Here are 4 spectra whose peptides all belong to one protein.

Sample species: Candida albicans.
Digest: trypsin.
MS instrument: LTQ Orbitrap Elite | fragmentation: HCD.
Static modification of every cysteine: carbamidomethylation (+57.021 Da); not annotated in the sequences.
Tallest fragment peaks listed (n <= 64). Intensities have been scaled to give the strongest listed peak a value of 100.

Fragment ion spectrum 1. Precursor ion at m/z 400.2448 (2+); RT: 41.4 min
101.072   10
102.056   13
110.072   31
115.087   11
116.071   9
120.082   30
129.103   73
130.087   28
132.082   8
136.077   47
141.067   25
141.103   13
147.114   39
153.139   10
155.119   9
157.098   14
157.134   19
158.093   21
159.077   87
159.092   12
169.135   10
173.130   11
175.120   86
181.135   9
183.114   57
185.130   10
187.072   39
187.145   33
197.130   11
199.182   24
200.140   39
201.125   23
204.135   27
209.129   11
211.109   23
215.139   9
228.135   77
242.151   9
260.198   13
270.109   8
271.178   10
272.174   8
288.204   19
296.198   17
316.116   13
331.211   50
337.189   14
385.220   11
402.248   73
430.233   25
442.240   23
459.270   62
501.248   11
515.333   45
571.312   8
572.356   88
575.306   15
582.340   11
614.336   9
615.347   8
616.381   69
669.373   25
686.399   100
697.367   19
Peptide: INIQGVR (prob. 99%)
Peak assignments:
175.12	y1+
331.21	y3+
459.27	y4+
572.36	y5+
686.40	y6+
228.14	b2+
158.09	y1-NH3+
442.24	y4-NH3+
669.37	y6-NH3+
211.11	b2-NH3+
200.14	a2+
101.07	immonium Q

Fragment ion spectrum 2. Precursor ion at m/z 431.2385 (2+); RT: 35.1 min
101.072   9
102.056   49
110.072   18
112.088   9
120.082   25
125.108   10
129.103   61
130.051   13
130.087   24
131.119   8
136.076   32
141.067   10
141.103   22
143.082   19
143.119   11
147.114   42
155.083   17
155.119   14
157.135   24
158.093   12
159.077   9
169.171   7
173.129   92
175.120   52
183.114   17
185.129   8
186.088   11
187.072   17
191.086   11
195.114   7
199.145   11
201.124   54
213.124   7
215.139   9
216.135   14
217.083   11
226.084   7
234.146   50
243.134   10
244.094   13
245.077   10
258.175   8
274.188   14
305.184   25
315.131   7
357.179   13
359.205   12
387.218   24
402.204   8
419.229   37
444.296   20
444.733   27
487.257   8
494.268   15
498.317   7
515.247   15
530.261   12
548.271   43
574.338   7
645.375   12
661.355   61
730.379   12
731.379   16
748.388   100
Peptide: LSLENASK (prob. 99%)
Peak assignments:
147.11	y1+
234.15	y2+
305.18	y3+
419.23	y4+
548.27	y5+
661.36	y6+
748.39	y7+
201.12	b2+
129.10	y1-H2O+
130.09	y1-NH3+
216.14	y2-H2O+
402.20	y4-NH3+
530.26	y5-H2O+
730.38	y7-H2O+
183.11	b2-H2O+
173.13	a2+
141.07	internal AS-H2O
158.09	internal NA-CO
159.08	internal AS
186.09	internal NA
215.14	internal LE-CO
226.08	internal EN-H2O
243.13	internal LE
244.09	internal EN
315.13	internal ENA
357.18	internal LEN
102.06	immonium E

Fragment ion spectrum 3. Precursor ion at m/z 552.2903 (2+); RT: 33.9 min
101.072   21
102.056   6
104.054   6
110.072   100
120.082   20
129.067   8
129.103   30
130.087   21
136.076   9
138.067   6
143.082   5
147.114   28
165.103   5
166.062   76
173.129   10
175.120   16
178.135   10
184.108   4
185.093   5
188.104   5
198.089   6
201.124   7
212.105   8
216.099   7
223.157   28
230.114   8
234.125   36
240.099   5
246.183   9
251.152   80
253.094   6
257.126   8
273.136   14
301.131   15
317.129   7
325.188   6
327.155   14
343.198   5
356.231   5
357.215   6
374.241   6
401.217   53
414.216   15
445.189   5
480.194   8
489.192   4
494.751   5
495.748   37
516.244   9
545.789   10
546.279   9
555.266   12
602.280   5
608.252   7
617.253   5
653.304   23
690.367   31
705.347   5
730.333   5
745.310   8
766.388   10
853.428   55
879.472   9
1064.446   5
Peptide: IHYGMQQVK (prob. 99%)
Peak assignments:
147.11	y1+
246.18	y2+
374.24	y3+
690.37	y6+
853.43	y7+
495.75	y8++
251.15	b2+
414.22	b3+
602.28	b5+
730.33	b6+
129.10	y1-H2O+
130.09	y1-NH3+
356.23	y3-H2O+
357.22	y3-NH3+
223.16	a2+
257.13	internal QQ
273.14	internal HY-CO
301.13	internal HY
317.13	internal GMQ
445.19	internal GMQQ
480.19	internal YGMQ
489.19	internal HYGM
101.07	immonium Q
104.05	immonium M
110.07	immonium H
136.08	immonium Y

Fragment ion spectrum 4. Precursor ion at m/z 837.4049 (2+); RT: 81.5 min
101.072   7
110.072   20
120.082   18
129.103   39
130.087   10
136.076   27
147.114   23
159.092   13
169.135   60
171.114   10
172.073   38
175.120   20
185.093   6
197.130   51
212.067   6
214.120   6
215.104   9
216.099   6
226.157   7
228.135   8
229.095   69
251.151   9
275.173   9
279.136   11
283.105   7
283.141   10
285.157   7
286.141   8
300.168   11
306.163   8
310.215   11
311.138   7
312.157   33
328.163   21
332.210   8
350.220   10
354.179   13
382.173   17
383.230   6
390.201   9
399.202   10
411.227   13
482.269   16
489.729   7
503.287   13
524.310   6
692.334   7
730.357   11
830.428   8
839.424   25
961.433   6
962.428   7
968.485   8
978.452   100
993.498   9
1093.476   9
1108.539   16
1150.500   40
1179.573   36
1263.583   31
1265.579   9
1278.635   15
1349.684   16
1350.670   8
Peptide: VDPVLGDPNCGFVER (prob. 99%)
Peak assignments:
175.12	y1+
978.45	y8+
489.73	y8++
1093.48	y9+
1150.50	y10+
1263.58	y11+
730.36	y13++
215.10	b2+
312.16	b3+
411.23	b4+
524.31	b5+
961.43	y8-NH3+
383.23	a4+
286.14	internal LGD
310.22	internal PVL
120.08	immonium F
962.43	y8-NH3+ iso1

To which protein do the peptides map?
Mitochondrial 37S ribosomal protein MRPS28 (CAALFM_CR01370CA, A0A1D8PRY0).

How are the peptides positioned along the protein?
VDPVLGDPNCGFVER (85-99), LSLENASK (130-137), IHYGMQQVK (203-211), INIQGVR (218-224).

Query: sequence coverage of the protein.
The coverage comes to 39 of 320 residues, or 12%.